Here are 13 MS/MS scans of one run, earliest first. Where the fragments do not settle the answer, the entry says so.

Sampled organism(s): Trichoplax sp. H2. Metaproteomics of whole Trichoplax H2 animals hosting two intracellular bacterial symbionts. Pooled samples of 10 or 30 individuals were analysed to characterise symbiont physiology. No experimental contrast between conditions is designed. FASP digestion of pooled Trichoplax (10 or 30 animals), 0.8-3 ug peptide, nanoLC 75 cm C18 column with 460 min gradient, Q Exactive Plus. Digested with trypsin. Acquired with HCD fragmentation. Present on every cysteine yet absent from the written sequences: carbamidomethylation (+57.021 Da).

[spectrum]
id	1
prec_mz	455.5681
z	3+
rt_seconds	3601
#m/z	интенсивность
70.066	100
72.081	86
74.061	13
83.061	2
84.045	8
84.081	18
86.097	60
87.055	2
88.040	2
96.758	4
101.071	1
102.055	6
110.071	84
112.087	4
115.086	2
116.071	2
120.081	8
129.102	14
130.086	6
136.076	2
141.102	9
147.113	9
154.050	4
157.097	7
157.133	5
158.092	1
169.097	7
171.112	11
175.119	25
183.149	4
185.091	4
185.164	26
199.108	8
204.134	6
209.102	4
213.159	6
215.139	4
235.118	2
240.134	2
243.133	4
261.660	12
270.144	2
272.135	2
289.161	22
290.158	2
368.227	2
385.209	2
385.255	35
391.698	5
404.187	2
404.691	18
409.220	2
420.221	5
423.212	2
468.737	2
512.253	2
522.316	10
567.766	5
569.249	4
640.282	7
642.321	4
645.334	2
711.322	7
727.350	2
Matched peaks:
70.066,imm(P)
72.081,imm(V)
84.045,imm(E-H2O)
86.097,imm(L/I)
87.055,imm(N)
88.040,imm(D)
101.071,imm(Q)
102.055,imm(E)
110.071,imm(H)
112.087,imm(R-NH3)
158.092,y(1)-NH3
175.119,y(1)
185.164,a(2)
213.159,b(2)
215.139,internal LE-CO
235.118,internal PH
243.133,internal LE
272.135,y(2)-NH3
289.161,y(2)
391.698,y(6)^2
404.187,y(3)
468.737,y(8)^2
512.253,y(9)^2
567.766,y(10)-H2O^2
645.334,y(5)
Sequence: VLESGPHQLDNR - secure, 99%
Formula: C57H93N19O20; Precursor error: -1.4 ppm; Cleavages seen: 8 of 11

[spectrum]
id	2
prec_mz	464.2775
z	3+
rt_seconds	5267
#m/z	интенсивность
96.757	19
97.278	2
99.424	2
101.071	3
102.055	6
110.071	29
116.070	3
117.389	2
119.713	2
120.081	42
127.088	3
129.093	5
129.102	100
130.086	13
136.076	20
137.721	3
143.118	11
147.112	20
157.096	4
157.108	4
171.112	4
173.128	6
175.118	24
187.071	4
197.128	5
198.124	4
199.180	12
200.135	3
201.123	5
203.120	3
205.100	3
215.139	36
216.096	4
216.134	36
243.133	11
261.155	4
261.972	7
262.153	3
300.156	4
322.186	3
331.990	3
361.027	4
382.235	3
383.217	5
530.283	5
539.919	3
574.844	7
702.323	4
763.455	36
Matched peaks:
102.055,imm(E)
110.071,imm(H)
157.108,y(1)-H2O
175.118,y(1)
215.139,a(2)
243.133,b(2)
300.156,b(3)
382.235,y(7)^2
383.217,y(3)
574.844,y(11)^2
763.455,y(7)
Sequence: IEGLSKPAIVHAR - probable, 85% / another sequence or form - outside chance, 15%
Formula: C62H107N19O17; Precursor error: +1.0 ppm; Cleavages seen: 5 of 12

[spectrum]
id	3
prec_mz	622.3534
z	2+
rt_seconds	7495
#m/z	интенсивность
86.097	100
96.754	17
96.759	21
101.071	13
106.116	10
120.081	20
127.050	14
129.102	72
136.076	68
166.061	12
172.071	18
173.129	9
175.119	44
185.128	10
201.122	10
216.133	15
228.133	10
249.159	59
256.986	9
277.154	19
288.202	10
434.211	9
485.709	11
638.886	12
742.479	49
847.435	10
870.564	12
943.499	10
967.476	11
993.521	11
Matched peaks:
86.097,imm(L/I)
172.071,b(2)
175.119,y(1)
288.202,y(2)
742.479,y(6)
870.564,y(7)
Sequence: GNDSKDIIILR - secure, 99%
Formula: C53H94N16O18; Precursor error: -0.8 ppm; Cleavages seen: 5 of 10

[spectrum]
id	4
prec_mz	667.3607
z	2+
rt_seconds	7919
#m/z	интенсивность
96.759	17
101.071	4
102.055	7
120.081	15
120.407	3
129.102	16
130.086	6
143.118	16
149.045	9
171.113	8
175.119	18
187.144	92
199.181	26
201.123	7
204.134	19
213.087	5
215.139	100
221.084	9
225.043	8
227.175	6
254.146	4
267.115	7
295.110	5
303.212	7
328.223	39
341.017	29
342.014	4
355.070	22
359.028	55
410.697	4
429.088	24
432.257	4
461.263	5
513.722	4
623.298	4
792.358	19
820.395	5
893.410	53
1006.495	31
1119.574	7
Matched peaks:
129.102,y(1)-H2O
130.086,y(1)-NH3
187.144,a(2)
199.181,internal II-CO
204.134,y(2)
215.139,b(2)
227.175,internal II
328.223,b(3)
461.263,y(5)
792.358,y(8)
893.410,y(9)
1006.495,y(10)
1119.574,y(11)
Sequence: TIIITGCNTGVGK - secure, 99%
Formula: C56H100N16O19S; Precursor error: -0.2 ppm; Cleavages seen: 6 of 12

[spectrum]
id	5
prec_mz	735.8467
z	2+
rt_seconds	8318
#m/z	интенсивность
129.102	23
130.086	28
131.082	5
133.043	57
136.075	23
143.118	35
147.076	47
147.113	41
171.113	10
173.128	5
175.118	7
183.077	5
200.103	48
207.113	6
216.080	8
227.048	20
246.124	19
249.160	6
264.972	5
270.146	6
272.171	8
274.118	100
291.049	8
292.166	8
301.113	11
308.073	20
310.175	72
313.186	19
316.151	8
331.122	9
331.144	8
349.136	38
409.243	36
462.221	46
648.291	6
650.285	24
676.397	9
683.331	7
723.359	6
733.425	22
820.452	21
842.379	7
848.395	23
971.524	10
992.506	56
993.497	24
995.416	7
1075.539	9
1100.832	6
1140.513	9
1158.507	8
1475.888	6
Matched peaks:
129.102,y(1)-H2O
130.086,y(1)-NH3
133.043,imm(C(cam))
136.075,imm(Y)
143.118,a(2)
147.113,y(1)
171.113,b(2)
292.166,y(2)-H2O
310.175,y(2)
331.144,b(3)
409.243,y(3)
650.285,y(12)^2
676.397,y(6)
733.425,y(7)
820.452,y(8)
992.506,y(10)
1075.539,y(11)-CH4SO
Sequence: GICM(+15.99)GDSGGPLVYK selected as M+1 - probable, 90%
Formula: C62H100N16O21S2; Cleavages seen: 9 of 13

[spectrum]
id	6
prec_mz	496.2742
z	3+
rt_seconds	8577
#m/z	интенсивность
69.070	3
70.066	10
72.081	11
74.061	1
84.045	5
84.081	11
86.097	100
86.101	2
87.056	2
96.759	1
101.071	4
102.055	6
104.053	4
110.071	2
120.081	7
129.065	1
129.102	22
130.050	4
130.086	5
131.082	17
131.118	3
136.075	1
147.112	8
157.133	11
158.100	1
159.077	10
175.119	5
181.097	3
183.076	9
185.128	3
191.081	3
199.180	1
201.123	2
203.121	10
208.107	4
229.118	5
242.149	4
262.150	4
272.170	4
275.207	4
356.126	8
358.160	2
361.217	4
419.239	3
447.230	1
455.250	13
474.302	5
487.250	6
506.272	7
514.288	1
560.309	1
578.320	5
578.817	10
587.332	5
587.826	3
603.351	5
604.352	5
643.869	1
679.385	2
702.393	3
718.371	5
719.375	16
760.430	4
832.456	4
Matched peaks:
74.061,y(1)^2
84.045,imm(E-H2O)
84.081,imm(K-NH3)
86.097,imm(L/I)
101.071,imm(Q)
102.055,a(1)
129.102,y(1)-H2O
130.050,b(1)
130.086,y(1)-NH3
147.112,y(1)
183.076,b(2)-H2O
275.207,y(2)
514.288,y(9)-H2O^2
578.320,y(10)-H2O^2
578.817,y(10)-NH3^2
587.332,y(10)^2
643.869,y(11)^2
679.385,y(12)^2
Sequence: (+42.01)-SALQEEIKAAEKK - probable, 90%
Formula: C64H111N17O23; Precursor error: -2.1 ppm; Cleavages seen: 5 of 12

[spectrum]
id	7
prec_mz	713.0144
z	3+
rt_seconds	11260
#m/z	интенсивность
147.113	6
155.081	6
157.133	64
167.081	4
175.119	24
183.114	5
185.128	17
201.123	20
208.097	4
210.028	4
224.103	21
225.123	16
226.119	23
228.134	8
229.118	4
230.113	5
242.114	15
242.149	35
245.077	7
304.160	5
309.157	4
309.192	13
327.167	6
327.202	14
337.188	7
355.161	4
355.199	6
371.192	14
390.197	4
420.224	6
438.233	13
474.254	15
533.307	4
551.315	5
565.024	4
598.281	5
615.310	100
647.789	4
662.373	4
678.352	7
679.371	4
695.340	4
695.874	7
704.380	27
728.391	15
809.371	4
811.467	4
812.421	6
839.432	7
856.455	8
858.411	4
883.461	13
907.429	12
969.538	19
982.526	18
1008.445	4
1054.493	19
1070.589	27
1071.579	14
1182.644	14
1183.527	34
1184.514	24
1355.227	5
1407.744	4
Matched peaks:
157.133,a(2)
175.119,y(1)
185.128,b(2)
309.157,internal PQT-H2O
327.167,internal PQT
695.874,y(13)-NH3^2
704.380,y(13)^2
812.421,y(7)
883.461,y(8)
982.526,y(9)
1182.644,y(11)
1407.744,y(13)
Sequence: AIDDEDAPQTVVAMNHIAAR - probable, 90%
Formula: C89H145N27O32S; Precursor error: -2.6 ppm; Cleavages seen: 7 of 19
Probably mixed in: GPSLTIQIPQENK (2+), giving y(1) 147.113, b(2) 155.081, b(3) 242.114, b(4) 355.199, y(3) 390.197, y(5) 615.310, y(6) 728.391, y(7) 856.455, y(8) 969.538, y(9) 1070.589

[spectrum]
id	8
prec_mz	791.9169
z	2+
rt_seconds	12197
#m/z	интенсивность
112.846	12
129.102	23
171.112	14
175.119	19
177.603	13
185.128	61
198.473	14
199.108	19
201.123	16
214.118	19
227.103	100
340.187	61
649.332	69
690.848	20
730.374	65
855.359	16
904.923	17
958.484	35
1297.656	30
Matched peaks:
171.112,internal TP-CO
175.119,y(1)
185.128,b(2)
199.108,internal TP
227.103,internal PE
340.187,internal PEI
649.332,y(11)^2
690.848,y(12)-H2O^2
730.374,y(6)
958.484,y(8)
1297.656,y(11)
Sequence: LATPEIVEPSEEIR - probable, 90%
Formula: C69H115N17O25; Precursor error: -3.6 ppm; Cleavages seen: 5 of 13

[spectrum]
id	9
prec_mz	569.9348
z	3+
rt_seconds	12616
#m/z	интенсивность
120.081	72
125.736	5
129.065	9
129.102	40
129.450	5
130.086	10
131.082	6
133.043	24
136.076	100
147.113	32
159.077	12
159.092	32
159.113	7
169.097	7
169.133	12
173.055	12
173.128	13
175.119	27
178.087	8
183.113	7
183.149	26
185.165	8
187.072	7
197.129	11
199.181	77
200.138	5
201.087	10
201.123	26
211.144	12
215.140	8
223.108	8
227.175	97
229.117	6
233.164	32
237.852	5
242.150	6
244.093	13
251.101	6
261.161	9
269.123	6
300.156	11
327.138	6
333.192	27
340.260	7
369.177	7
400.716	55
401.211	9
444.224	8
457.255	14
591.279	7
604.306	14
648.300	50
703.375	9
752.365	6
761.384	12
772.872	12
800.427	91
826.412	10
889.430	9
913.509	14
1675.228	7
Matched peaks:
129.102,y(1)-H2O
130.086,y(1)-NH3
133.043,imm(C(cam))
147.113,y(1)
159.092,imm(W)
173.128,a(2)
183.113,b(2)-H2O
201.123,b(2)
223.108,y(3)-NH3^2
300.156,internal AEV
333.192,y(2)
444.224,y(3)-H2O
591.279,y(4)
648.300,y(5)
761.384,y(6)
Sequence: ISAEVSAECLGEEWK - secure, 99%
Formula: C73H114N18O27S; Precursor error: +0.2 ppm; Cleavages seen: 6 of 14

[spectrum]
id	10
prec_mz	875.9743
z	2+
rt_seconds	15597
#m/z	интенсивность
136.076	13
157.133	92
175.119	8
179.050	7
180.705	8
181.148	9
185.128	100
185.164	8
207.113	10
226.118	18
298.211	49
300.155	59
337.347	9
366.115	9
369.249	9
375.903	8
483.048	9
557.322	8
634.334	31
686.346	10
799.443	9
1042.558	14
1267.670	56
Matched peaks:
136.076,imm(Y)
157.133,a(2)
185.128,b(2)
226.118,internal PQ
298.211,b(3)
300.155,internal LAD
369.249,b(4)
634.334,y(11)^2
686.346,y(5)
799.443,y(6)
1042.558,y(9)
1267.670,y(11)
Sequence: AILADPQGSVLYNYVK - probable, 90%
Formula: C81H127N19O24; Precursor error: +2.2 ppm; Cleavages seen: 7 of 15

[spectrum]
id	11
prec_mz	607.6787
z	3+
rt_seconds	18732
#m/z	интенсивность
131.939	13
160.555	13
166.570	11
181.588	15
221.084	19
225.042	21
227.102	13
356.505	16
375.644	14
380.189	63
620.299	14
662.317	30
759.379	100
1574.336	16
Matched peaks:
227.102,internal PE
380.189,y(8)^2
662.317,y(7)
759.379,y(8)
Sequence: VGLPEVALGILPGGSGTQR - uncertain, 60% / another sequence or form - uncertain, 40%

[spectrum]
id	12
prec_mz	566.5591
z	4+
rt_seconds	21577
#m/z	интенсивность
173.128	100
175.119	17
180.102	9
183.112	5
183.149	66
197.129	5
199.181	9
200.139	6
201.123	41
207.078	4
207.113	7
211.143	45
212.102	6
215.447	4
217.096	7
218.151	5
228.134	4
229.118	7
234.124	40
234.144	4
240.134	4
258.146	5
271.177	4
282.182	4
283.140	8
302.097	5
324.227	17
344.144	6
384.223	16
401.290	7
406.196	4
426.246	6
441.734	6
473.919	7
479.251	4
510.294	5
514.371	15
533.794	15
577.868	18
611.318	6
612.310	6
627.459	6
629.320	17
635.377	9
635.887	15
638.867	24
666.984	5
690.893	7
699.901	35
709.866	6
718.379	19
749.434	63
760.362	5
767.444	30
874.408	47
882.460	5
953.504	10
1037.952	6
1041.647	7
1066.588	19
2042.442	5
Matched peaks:
200.139,y(2)-H2O
201.123,y(2)-NH3
218.151,y(2)
228.134,internal GGL
240.134,b(2)-H2O
258.146,b(2)
324.227,internal IPI
384.223,y(7)^2
426.246,y(12)^3
441.734,y(8)^2
510.294,internal PILAD
533.794,y(10)^2
611.318,b(18)^3
612.310,b(7)-NH3
629.320,b(7)
638.867,y(12)^2
749.434,y(7)-H2O
760.362,b(8)
767.444,y(7)
874.408,b(9)
882.460,y(8)
953.504,y(9)
1066.588,y(10)
Sequence: KEGGLGSMNIPILADPTHTLAK - secure, 99%
Formula: C99H167N27O31S; Precursor error: +1.4 ppm; Cleavages seen: 11 of 21

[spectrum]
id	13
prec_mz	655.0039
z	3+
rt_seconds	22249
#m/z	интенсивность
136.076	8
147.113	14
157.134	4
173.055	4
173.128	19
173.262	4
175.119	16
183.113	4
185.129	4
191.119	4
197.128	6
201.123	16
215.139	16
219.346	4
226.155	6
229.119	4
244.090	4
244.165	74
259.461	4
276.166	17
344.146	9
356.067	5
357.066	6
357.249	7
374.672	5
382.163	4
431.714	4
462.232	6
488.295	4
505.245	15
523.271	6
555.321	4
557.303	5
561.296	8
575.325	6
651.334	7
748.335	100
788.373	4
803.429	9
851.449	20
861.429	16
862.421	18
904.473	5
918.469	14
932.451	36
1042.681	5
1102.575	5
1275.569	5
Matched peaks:
147.113,y(1)
157.134,internal IA-CO
173.055,internal GD
173.128,internal IS-CO
183.113,internal IS-H2O
185.129,internal IA
201.123,internal IS
226.155,y(2)-H2O
229.119,internal DI
244.165,y(2)
344.146,internal LDD
357.249,y(3)
374.672,b(8)^2
488.295,y(4)
505.245,b(5)
523.271,b(11)^2
557.303,y(5)-H2O
575.325,y(5)
748.335,b(8)
803.429,y(7)
861.429,b(9)
918.469,y(8)
932.451,b(10)
1102.575,y(10)
Sequence: RGSGFAGDIALDDISMIPK - secure, 99%
Formula: C85H139N23O28S; Precursor error: +0.9 ppm; Cleavages seen: 11 of 18